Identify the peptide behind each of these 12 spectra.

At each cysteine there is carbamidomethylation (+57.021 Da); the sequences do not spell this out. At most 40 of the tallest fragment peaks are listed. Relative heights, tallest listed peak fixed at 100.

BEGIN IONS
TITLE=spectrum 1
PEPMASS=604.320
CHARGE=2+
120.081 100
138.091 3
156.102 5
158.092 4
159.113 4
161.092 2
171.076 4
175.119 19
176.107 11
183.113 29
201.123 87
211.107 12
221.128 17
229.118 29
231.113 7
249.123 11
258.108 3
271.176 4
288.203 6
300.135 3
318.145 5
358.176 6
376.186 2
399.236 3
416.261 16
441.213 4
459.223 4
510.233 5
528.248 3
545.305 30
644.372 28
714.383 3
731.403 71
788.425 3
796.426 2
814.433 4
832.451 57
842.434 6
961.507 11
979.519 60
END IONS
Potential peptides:
1. EVFTSVEQLR: 99%
Molecular formula: C53H86N14O18
Assigned peaks:
immonium F: 120.081
y1-NH3: 158.092
y1: 175.119
a2: 201.123
b2-H2O: 211.107
int. FT-CO: 221.128
b2: 229.118
int. FT-H2O: 231.113
int. FT: 249.123
int. EQ: 258.108
y2-NH3: 271.176
y2: 288.203
b3-H2O: 358.176
b3: 376.186
y3-NH3: 399.236
y3: 416.261
b4-H2O: 459.223
y4: 545.305
y5: 644.372
y6-NH3: 714.383
y6: 731.403
y7-H2O: 814.433
y7: 832.451
y8-H2O: 961.507
y8: 979.519

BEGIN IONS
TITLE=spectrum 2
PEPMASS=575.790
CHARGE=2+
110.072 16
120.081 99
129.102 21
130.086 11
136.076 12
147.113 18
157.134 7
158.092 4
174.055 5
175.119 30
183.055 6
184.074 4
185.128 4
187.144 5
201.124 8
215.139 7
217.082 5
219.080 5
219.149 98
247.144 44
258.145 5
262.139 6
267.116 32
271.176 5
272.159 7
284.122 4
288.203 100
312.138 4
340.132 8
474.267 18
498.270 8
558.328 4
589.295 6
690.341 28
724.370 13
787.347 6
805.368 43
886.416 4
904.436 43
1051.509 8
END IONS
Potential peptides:
1. VFVDTDADIR: 99%
Molecular formula: C50H79N13O18
Assigned peaks:
immonium F: 120.081
y1-NH3: 158.092
y1: 175.119
int. DT: 217.082
a2: 219.149
b2: 247.144
y2-NH3: 271.176
y2: 288.203
y4: 474.267
y5: 589.295
y6: 690.341
y7: 805.368
y8: 904.436
y9: 1051.509

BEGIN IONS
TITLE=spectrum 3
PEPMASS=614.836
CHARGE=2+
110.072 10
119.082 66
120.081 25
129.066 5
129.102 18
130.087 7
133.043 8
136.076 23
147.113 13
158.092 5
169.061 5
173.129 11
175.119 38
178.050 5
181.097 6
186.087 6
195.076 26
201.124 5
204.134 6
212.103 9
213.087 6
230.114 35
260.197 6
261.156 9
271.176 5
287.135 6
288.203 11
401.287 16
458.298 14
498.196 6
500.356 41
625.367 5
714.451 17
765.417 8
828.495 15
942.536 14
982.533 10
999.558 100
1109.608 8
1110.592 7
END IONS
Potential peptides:
1. TQGNNVDVLLR: 99%
Molecular formula: C51H89N17O18
Assigned peaks:
y1-NH3: 158.092
y1: 175.119
int. QG: 186.087
b2-H2O: 212.103
b2-NH3: 213.087
b2: 230.114
y2-NH3: 271.176
b3: 287.135
y2: 288.203
y3: 401.287
b5-NH3: 498.196
y4: 500.356
y6: 714.451
y7: 828.495
y8: 942.536
y9-NH3: 982.533
y9: 999.558
y10-H2O: 1109.608
y10-NH3: 1110.592

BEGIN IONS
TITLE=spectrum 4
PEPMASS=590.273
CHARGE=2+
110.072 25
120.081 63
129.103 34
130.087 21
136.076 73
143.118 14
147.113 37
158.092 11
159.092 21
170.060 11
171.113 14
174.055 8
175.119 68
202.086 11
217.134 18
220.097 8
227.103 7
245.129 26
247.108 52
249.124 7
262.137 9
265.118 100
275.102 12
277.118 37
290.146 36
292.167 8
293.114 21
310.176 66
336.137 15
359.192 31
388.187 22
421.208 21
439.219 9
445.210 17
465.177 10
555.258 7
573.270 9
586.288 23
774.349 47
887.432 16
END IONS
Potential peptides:
1. EYLGMFEYK: 99%
Molecular formula: C56H78N10O16S
Assigned peaks:
immonium F: 120.081
y1-H2O: 129.103
y1-NH3: 130.087
immonium Y: 136.076
int. LG-CO: 143.118
y1: 147.113
int. LG: 171.113
int. FE-CO: 249.124
a2: 265.118
b2-H2O: 275.102
int. FE: 277.118
y2-H2O: 292.167
b2: 293.114
y2: 310.176
int. GMF: 336.137
b3-H2O: 388.187
y3-H2O: 421.208
y3: 439.219
b4-H2O: 445.210
int. GMFE: 465.177
y4: 586.288
y6: 774.349
y7: 887.432

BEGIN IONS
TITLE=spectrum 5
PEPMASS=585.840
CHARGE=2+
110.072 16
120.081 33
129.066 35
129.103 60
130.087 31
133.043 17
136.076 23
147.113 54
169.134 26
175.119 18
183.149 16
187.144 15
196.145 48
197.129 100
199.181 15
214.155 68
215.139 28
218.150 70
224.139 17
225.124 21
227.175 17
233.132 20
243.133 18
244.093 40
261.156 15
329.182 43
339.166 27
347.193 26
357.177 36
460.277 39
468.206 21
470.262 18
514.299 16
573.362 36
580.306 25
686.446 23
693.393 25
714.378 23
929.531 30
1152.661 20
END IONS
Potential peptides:
1. QINELLLEAK: 99%
Molecular formula: C52H91N13O17
Assigned peaks:
y1-H2O: 129.103
y1-NH3: 130.087
y1: 147.113
int. LL-CO: 199.181
a2: 214.155
int. EL-CO: 215.139
y2: 218.150
b2-H2O: 224.139
b2-NH3: 225.124
int. LL: 227.175
int. EL: 243.133
int. NE: 244.093
y3-H2O: 329.182
b3-NH3: 339.166
y3: 347.193
int. INE: 357.177
y4: 460.277
b4-NH3: 468.206
int. INEL: 470.262
y5: 573.362
b5-H2O: 580.306
y6: 686.446
b6-H2O: 693.393
y8: 929.531

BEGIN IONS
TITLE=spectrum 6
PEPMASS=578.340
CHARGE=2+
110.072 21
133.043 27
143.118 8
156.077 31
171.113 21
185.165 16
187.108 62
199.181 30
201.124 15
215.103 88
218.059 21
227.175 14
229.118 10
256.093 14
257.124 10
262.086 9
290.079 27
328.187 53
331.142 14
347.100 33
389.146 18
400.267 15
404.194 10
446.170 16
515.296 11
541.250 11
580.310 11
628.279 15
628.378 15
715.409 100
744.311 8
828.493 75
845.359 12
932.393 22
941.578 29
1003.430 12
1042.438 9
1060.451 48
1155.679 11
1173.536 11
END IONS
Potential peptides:
1. DVIISIDRPK: 99%
Molecular formula: C51H90N14O16
Assigned peaks:
a2: 187.108
int. II-CO: 199.181
int. IS: 201.124
b2: 215.103
int. II: 227.175
int. ID: 229.118
b3: 328.187
y3: 400.267
y4: 515.296
y5: 628.378
y6: 715.409
y7: 828.493
y8: 941.578
p: 1155.679

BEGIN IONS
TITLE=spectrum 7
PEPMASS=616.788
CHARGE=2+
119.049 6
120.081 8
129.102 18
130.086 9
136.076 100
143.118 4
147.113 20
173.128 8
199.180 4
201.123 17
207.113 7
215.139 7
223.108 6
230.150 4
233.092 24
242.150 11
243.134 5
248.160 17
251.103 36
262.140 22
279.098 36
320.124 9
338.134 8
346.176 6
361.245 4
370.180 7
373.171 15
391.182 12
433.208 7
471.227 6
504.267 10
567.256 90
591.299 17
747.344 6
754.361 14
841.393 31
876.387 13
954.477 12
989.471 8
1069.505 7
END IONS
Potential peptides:
1. YDISYSLEDK: 99%
Molecular formula: C55H81N11O21
Assigned peaks:
y1-H2O: 129.102
y1-NH3: 130.086
immonium Y: 136.076
y1: 147.113
int. IS-CO: 173.128
int. IS: 201.123
int. LE-CO: 215.139
int. LE: 243.134
a2: 251.103
y2: 262.140
b2: 279.098
int. SYS-H2O: 320.124
int. SYS: 338.134
y3-H2O: 373.171
y3: 391.182
y4: 504.267
y5: 591.299
y6: 754.361
y7: 841.393
y8: 954.477
y9: 1069.505

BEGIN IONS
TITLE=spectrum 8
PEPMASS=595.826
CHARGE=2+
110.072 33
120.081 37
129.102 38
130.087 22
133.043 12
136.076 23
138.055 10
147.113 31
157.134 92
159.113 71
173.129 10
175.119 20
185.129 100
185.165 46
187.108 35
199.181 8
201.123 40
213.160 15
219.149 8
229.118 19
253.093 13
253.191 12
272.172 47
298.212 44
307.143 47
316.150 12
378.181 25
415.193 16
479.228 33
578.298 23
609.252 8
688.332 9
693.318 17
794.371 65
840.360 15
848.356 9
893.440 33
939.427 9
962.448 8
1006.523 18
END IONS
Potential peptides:
1. ALLVTDVTACK: 99%
Molecular formula: C51H91N13O17S
Assigned peaks:
y1-H2O: 129.102
y1-NH3: 130.087
immonium C(cam): 133.043
y1: 147.113
a2: 157.134
int. VT-CO: 173.129
b2: 185.129
int. LV-CO: 185.165
int. VT: 201.123
int. LV: 213.160
b3: 298.212
y2: 307.143
int. VTD: 316.150
y3: 378.181
y4: 479.228
y5: 578.298
y6: 693.318
y7: 794.371
y8: 893.440
y9: 1006.523

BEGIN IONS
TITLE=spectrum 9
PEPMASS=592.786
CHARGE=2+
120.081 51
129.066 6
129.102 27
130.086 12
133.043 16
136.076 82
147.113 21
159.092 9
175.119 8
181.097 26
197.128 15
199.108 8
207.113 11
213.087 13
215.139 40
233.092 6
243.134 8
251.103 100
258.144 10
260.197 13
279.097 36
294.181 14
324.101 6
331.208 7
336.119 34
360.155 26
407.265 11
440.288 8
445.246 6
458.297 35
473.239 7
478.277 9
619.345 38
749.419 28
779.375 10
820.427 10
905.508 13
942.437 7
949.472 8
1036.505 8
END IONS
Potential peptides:
1. ELYCPDFLK: 99%
Molecular formula: C55H81N11O16S
Assigned peaks:
immonium F: 120.081
y1-H2O: 129.102
y1-NH3: 130.086
immonium C(cam): 133.043
immonium Y: 136.076
y1: 147.113
a2: 215.139
b2: 243.134
y2: 260.197
int. PDF: 360.155
y3: 407.265
int. PDFL: 473.239
y5: 619.345
y6: 779.375
y7: 942.437

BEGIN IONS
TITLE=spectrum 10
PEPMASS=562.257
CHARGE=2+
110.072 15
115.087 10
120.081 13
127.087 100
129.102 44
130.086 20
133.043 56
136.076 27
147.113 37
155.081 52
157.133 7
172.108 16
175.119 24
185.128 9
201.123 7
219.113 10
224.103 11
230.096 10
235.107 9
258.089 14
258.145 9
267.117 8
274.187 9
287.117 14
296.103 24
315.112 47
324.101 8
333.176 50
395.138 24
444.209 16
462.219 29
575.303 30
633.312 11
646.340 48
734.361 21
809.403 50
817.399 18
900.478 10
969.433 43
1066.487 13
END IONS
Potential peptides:
1. GPCYALEGEK: 99%
Molecular formula: C48H74N12O17S
Assigned peaks:
a2: 127.087
y1-H2O: 129.102
y1-NH3: 130.086
immonium C(cam): 133.043
immonium Y: 136.076
y1: 147.113
b2: 155.081
int. AL-CO: 157.133
int. AL: 185.128
int. PC-CO: 230.096
int. YA: 235.107
int. PC: 258.089
y2-H2O: 258.145
a3: 287.117
b3: 315.112
int. CY: 324.101
y3: 333.176
int. CYA: 395.138
y4-H2O: 444.209
y4: 462.219
y5: 575.303
y6: 646.340
y7: 809.403
y8: 969.433
y9: 1066.487

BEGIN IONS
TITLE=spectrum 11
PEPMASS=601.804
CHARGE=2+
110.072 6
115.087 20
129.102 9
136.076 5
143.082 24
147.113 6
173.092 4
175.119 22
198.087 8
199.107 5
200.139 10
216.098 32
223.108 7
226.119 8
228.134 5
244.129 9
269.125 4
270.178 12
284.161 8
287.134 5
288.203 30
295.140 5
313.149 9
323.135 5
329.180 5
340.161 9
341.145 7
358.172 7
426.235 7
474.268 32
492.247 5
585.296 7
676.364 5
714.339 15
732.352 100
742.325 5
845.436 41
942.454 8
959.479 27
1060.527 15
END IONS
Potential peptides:
1. AATNIEEGELR: 99%
Molecular formula: C49H83N15O20
Assigned peaks:
a2: 115.087
b2: 143.082
int. AT: 173.092
y1: 175.119
int. TN-H2O: 198.087
int. NI-CO: 200.139
int. TN: 216.098
b3-H2O: 226.119
int. NI: 228.134
b3: 244.129
int. ATN-H2O: 269.125
int. ATN: 287.134
y2: 288.203
int. TNI: 329.180
b4-H2O: 340.161
b4-NH3: 341.145
b4: 358.172
y4: 474.268
y5-H2O: 585.296
y6-H2O: 714.339
y6: 732.352
y7: 845.436
y8-NH3: 942.454
y8: 959.479
y9: 1060.527

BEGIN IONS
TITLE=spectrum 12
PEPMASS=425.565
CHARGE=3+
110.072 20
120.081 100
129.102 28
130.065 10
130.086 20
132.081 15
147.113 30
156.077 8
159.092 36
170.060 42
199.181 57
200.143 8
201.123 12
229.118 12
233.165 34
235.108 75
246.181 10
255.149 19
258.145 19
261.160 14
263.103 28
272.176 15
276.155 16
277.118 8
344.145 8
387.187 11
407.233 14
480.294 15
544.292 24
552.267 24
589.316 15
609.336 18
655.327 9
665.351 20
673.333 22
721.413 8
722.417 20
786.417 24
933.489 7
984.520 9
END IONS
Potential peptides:
1. LIDFLEHM[Oxidation]IK: 98%
Molecular formula: C59H95N13O16S
Assigned peaks:
immonium H: 110.072
immonium F: 120.081
y1-H2O: 129.102
y1-NH3: 130.086
y1: 147.113
a2: 199.181
y3: 407.233
y4-CH4SO: 480.294
y4: 544.292
y5-CH4SO: 609.336
y5-H2O: 655.327
y5: 673.333
y6-CH4SO: 722.417
y6: 786.417
y7: 933.489
y8-CH4SO: 984.520

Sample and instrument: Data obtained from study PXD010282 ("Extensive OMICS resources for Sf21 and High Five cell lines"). Species in the dataset: Spodoptera frugiperda and Trichoplusia ni. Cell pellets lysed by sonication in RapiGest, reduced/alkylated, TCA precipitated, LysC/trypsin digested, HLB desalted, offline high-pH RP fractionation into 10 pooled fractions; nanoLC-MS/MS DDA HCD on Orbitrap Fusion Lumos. Proteins were subjected to digestion with trypsin. Processing: isotope clusters collapsed and converted to charge 1; other peaks left as measured.